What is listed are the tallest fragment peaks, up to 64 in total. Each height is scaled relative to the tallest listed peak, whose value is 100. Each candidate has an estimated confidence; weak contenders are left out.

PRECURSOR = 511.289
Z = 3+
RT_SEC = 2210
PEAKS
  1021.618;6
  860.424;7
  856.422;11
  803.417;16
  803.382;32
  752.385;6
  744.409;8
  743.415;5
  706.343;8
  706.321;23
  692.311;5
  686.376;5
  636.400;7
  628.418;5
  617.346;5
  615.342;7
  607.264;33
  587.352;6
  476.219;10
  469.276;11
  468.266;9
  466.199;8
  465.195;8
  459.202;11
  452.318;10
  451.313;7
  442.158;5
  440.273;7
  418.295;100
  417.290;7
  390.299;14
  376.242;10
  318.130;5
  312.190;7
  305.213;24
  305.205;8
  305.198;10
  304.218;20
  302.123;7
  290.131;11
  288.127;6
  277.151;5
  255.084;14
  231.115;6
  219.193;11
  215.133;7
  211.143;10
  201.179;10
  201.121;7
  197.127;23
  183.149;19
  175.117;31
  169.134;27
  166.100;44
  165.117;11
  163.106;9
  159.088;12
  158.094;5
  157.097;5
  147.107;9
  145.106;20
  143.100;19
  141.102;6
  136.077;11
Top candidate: (+304.21)-IPLTPVMWDR
Conf.: 99%
Modifications: an iTRAQ 8-plex tag on the N-terminus
Formula: C64[13C]7H114N17[15N]O17S
Calculated mass: 1530.8535 Da
Share of listed intensity explained: 35%
Protein: Ferredoxin-NADP reductase (TEU_00400, A0A097QR08)
Location: 46-55
Neutral mass: 1530.845 Da
Residues the ladder does not order: P2-L3, W8-D9
Assigned peaks:
158.09 y1-17
159.09 imm W
175.12 y1
305.21 cleaved tag
312.19 int(PLT)
390.30 a1
418.30 b1
459.20 y3-17
476.22 y3
607.26 y4
628.42 b3
706.34 y5
803.38 y6

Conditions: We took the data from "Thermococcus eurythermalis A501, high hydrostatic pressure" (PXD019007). In terms of species, the sample is from Thermococcus eurythermalis. Sample details: strain: A501; material: cells; medium: Thermococcales rich medium; genome: CP008887-CP008888. Enzymatic digestion was performed using trypsin. Instrument used: TripleTOF 5600.